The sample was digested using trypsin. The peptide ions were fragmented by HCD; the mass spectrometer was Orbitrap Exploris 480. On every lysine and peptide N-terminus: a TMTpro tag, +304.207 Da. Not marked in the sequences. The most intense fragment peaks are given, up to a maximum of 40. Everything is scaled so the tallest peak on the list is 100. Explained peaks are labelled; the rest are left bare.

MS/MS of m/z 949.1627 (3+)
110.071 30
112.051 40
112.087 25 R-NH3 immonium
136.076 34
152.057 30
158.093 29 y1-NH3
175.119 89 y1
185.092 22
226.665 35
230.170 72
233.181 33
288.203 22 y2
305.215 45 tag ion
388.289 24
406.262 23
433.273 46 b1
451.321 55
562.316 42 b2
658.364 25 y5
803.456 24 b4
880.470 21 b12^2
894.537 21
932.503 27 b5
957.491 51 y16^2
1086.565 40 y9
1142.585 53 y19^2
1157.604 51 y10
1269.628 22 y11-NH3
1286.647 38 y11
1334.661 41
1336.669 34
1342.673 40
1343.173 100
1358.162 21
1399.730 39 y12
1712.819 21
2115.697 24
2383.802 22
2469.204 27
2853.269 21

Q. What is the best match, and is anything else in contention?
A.
- QELQETQERLEAATQQNQQLR (very strong)

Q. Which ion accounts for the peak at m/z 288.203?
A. What appears at m/z 288.203 is y2, namely the last 2 residues (LR), charge 1+.

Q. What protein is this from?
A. Golgin subfamily A member 2 (GOLGA2, Q08379), residues 666 to 686.